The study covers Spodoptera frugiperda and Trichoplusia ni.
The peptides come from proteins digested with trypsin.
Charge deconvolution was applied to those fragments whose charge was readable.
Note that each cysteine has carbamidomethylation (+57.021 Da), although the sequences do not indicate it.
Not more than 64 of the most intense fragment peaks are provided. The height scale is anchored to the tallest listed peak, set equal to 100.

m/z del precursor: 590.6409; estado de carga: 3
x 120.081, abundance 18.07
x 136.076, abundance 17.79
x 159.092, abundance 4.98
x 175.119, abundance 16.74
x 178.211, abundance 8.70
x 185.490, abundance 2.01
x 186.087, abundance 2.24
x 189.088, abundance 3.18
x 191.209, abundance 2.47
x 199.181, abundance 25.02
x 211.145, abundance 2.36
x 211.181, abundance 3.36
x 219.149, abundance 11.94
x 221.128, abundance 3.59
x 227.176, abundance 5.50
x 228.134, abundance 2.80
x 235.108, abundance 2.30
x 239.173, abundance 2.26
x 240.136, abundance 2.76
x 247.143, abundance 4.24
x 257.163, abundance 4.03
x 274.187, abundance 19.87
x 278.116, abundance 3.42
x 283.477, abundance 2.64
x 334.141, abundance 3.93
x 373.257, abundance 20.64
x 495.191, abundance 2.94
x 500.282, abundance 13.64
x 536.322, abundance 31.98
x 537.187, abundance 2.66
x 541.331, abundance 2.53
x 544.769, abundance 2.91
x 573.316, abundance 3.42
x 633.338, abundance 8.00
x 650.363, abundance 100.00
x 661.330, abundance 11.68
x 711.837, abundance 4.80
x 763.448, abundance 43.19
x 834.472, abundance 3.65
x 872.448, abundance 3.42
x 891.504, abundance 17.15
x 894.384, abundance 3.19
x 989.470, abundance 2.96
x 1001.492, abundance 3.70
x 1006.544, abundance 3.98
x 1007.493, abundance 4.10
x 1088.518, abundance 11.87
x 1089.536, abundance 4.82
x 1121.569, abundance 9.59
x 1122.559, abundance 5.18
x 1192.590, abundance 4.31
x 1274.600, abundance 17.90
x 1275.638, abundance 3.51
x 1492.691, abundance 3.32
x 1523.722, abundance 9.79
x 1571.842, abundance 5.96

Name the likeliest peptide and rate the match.
ILSTYADS(fo)GAINYVVR
Est. probability: 0.90

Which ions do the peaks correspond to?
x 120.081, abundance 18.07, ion none
x 136.076, abundance 17.79, ion Y immonium
x 159.092, abundance 4.98, ion none
x 175.119, abundance 16.74, ion y1
x 178.211, abundance 8.70, ion none
x 185.490, abundance 2.01, ion none
x 186.087, abundance 2.24, ion none
x 189.088, abundance 3.18, ion ST internal
x 191.209, abundance 2.47, ion none
x 199.181, abundance 25.02, ion a2
x 211.145, abundance 2.36, ion none
x 211.181, abundance 3.36, ion none
x 219.149, abundance 11.94, ion none
x 221.128, abundance 3.59, ion none
x 227.176, abundance 5.50, ion b2
x 228.134, abundance 2.80, ion IN internal
x 235.108, abundance 2.30, ion YA internal
x 239.173, abundance 2.26, ion none
x 240.136, abundance 2.76, ion none
x 247.143, abundance 4.24, ion none
x 257.163, abundance 4.03, ion y2-NH3
x 274.187, abundance 19.87, ion y2
x 278.116, abundance 3.42, ion NY internal
x 283.477, abundance 2.64, ion none
x 334.141, abundance 3.93, ion none
x 373.257, abundance 20.64, ion y3
x 495.191, abundance 2.94, ion none
x 500.282, abundance 13.64, ion none
x 536.322, abundance 31.98, ion y4
x 537.187, abundance 2.66, ion none
x 541.331, abundance 2.53, ion none
x 544.769, abundance 2.91, ion none
x 573.316, abundance 3.42, ion none
x 633.338, abundance 8.00, ion y5-NH3
x 650.363, abundance 100.00, ion y5
x 661.330, abundance 11.68, ion none
x 711.837, abundance 4.80, ion none
x 763.448, abundance 43.19, ion y6
x 834.472, abundance 3.65, ion y7
x 872.448, abundance 3.42, ion none
x 891.504, abundance 17.15, ion y8
x 894.384, abundance 3.19, ion none
x 989.470, abundance 2.96, ion b10-H2O
x 1001.492, abundance 3.70, ion none
x 1006.544, abundance 3.98, ion y9
x 1007.493, abundance 4.10, ion none
x 1088.518, abundance 11.87, ion none
x 1089.536, abundance 4.82, ion none
x 1121.569, abundance 9.59, ion y10
x 1122.559, abundance 5.18, ion none
x 1192.590, abundance 4.31, ion y11
x 1274.600, abundance 17.90, ion none
x 1275.638, abundance 3.51, ion none
x 1492.691, abundance 3.32, ion none
x 1523.722, abundance 9.79, ion none
x 1571.842, abundance 5.96, ion none

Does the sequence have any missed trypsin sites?
No missed cleavages.

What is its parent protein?
UDP-glucose:glycoprotein glucosyltransferase (LOC118262403, A0A9R0CUB4, Spodoptera frugiperda), residues 209 to 224.

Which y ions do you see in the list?
y1, y2, y3, y4, y5, y6, y7, y8, y9, y10 and y11.

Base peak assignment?
The annotation at m/z 650.363 is y5, which stands for the last 5 residues (NYVVR), charge 1+.